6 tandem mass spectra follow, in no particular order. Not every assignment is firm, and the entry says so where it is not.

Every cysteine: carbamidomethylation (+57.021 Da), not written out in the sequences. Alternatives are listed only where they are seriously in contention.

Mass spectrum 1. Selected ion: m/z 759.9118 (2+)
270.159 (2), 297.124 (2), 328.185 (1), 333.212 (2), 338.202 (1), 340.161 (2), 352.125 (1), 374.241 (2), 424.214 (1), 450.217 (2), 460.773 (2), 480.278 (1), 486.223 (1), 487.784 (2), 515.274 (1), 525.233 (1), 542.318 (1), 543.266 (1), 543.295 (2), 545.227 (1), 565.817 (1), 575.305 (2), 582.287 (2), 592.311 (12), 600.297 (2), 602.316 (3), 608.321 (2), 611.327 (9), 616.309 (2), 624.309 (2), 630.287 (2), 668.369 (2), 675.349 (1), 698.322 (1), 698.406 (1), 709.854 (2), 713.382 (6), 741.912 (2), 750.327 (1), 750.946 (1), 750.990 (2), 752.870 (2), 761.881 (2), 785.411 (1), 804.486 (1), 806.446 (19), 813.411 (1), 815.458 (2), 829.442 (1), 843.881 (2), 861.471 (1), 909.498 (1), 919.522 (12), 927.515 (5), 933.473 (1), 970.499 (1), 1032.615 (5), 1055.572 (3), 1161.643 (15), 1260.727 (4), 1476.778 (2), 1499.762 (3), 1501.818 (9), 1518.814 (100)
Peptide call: GGGSVELLK(hib)QMVSK - 0.90
Chemical formula: C65H115N17O22S
Theoretical neutral mass: 1517.8123 Da
Bonds covered: 8 of 13
Peak assignments: y3 (333.212); y5 (592.311); y6 (806.446); y7 (919.522); y8 (1032.615); y9 (1161.643); y10 (1260.727); b7 (600.297); b8 (713.382); b9 (927.515); b10 (1055.572); b5-H2O (340.161); b7-H2O (582.287); b9-H2O (909.498); precursor (1518.814)

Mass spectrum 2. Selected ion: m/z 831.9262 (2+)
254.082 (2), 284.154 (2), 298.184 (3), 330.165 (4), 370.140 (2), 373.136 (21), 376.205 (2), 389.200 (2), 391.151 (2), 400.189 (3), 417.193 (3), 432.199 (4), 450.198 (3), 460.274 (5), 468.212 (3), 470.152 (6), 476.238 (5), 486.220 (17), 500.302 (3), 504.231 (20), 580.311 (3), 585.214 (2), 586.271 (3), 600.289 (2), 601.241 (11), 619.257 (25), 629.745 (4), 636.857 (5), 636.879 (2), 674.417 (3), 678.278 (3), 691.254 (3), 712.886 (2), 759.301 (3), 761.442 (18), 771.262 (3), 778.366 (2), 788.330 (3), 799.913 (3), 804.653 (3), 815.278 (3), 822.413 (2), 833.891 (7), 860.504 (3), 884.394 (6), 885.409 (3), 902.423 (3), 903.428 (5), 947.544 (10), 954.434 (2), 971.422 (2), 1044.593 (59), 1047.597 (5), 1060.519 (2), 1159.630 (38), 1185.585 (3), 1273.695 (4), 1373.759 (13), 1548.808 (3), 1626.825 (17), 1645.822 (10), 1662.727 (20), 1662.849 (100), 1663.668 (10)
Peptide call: DSSTIDPSVSK(hib)ELAK - 0.90
Chemical formula: C70H119N17O29
Theoretical neutral mass: 1661.8360 Da
Bonds covered: 9 of 14
Peak assignments: y4 (460.274); y5 (674.417); y6 (761.442); y7 (860.504); y8 (947.544); y9 (1044.593); y10 (1159.630); y10++ (580.311); y11++ (636.857); y12 (1373.759); b4 (391.151); b5 (504.231); b6 (619.257); b9 (902.423); b4-H2O (373.136); b5-H2O (486.220); b6-H2O (601.241); b9-H2O (884.394); b10-H2O (971.422); b11-H2O (1185.585); a5 (476.238); precursor (1662.849); int TID (330.165)

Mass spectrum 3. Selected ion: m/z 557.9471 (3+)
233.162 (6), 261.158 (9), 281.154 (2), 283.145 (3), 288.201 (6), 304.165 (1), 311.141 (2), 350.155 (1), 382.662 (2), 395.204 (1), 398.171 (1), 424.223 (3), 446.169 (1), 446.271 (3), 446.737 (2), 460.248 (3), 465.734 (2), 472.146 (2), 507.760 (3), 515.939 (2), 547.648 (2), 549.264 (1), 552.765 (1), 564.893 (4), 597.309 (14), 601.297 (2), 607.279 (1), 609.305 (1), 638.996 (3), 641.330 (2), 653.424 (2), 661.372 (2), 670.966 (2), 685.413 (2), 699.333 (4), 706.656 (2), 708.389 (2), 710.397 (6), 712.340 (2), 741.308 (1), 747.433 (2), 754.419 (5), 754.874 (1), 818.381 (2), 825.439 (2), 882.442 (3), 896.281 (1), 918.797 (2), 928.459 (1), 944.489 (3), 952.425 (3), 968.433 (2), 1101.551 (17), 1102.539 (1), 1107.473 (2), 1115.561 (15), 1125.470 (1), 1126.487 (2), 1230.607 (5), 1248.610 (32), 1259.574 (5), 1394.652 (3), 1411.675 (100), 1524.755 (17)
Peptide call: FLYFSNW(kyn)LHGDIR - 0.90
Chemical formula: C80H110N20O20
Theoretical neutral mass: 1670.8205 Da
Bonds covered: 9 of 12
Peak assignments: y2 (288.201); y4 (460.248); y5 (597.309); y6 (710.397); y8++ (507.760); y9 (1101.551); y10 (1248.610); y11 (1411.675); y12 (1524.755); b2 (261.158); b3 (424.223); y7-H2O (882.442); y10-H2O (1230.607); y11-NH3 (1394.652); a2 (233.162); int YF-CO (283.145); int W(kyn)L (304.165); int YF (311.141); int YFS (398.171)

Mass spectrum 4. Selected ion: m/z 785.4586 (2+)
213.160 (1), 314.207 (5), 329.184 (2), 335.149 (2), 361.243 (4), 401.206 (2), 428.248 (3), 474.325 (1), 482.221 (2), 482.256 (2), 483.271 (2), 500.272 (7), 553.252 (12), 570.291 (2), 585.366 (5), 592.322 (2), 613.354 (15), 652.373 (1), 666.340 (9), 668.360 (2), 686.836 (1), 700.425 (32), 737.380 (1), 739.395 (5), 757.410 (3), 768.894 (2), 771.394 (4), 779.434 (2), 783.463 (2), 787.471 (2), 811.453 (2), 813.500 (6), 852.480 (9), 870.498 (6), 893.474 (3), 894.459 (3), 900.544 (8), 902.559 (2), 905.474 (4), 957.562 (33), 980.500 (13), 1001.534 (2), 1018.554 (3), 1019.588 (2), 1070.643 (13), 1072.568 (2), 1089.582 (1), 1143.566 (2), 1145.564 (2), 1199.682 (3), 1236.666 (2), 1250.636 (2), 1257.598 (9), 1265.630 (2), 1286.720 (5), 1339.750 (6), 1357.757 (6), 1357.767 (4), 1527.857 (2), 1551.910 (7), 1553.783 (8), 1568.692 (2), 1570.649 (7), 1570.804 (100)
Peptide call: VIASELGSLPELK(hib)K - 0.90
Chemical formula: C71H124N16O23
Theoretical neutral mass: 1568.9025 Da
Bonds covered: 10 of 13
Peak assignments: y2 (361.243); y3 (474.325); y5 (700.425); y6 (813.500); y7 (900.544); y8 (957.562); y9 (1070.643); y10 (1199.682); y11 (1286.720); y12 (1357.757); b2 (213.160); b5 (500.272); b6 (613.354); b8 (757.410); b9 (870.498); y4-H2O (585.366); y12-H2O (1339.750); b5-H2O (482.256); b7-H2O (652.373); b8-H2O (739.395); b9-H2O (852.480); int IASE (401.206)

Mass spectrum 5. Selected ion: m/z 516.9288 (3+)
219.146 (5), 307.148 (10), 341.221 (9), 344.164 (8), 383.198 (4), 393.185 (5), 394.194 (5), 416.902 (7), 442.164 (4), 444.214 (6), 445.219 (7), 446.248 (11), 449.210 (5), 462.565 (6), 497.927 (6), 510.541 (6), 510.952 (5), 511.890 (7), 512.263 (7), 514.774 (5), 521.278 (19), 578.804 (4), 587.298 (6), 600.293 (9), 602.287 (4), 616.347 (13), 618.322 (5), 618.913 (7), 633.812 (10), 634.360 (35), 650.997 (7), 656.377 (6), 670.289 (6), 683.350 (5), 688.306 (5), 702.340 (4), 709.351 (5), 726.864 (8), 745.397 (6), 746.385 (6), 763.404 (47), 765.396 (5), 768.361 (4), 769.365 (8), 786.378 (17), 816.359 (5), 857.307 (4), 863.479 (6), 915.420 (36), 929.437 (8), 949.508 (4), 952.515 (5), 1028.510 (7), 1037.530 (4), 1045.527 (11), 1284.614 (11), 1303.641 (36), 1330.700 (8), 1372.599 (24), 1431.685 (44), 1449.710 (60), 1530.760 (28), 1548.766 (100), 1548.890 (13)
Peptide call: VFEHSSVELK(hib)CK - 0.75; else VFEHSSVELKCK(hib) - 0.15
Peak assignments under the best match: y2 (307.148); y3 (521.278); y4 (634.360); y5 (763.404); y7 (949.508); y9++ (587.298); y11 (1449.710); b6++ (344.164); b7 (786.378); b8 (915.420); b9 (1028.510); y4-H2O (616.347); y5-H2O (745.397); y5-NH3 (746.385); y10-H2O (1284.614); y11-H2O (1431.685); b7-H2O (768.361); b8-H2O++ (449.210); a2 (219.146)

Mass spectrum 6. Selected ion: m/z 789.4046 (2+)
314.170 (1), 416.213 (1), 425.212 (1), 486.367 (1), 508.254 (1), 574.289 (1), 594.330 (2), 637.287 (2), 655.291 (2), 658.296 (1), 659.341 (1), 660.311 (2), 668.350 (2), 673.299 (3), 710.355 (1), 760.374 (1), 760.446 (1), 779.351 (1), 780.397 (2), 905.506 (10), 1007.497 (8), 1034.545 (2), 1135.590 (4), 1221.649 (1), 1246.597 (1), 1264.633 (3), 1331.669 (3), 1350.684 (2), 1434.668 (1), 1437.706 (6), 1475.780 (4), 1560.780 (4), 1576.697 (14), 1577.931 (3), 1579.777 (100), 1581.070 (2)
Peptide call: ELAETEPK(hib)FNSVK - 0.55; else ELAETEPKFNSVK(hib) - 0.30; else another sequence or form - 0.15
Peak assignments under the best match: y5 (594.330); y7 (905.506); y8 (1034.545); y9 (1135.590); y10 (1264.633); y11++ (668.350); b3 (314.170); b6 (673.299); y11-H2O++ (659.341); b6-H2O (655.291); b11-NH3++ (658.296); precursor-H2O++ (780.397)

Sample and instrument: The sample was sourced from Mus musculus. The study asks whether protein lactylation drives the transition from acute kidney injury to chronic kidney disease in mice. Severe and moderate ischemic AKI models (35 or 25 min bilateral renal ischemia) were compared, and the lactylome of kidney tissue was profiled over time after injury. Kidney tissue ground in liquid nitrogen and lysed in 8 M urea with deacetylase inhibitors (NAM, TSA). Proteins reduced with DTT, alkylated with iodoacetamide and digested with trypsin. Lactyl-lysine peptides enriched, analysed by LC-MS/MS on a timsTOF Pro. The protease used was trypsin. The measurements were made on timsTOF Pro. Multiply charged fragments may be listed at their singly charged m/z, since the data were charge-deconvoluted.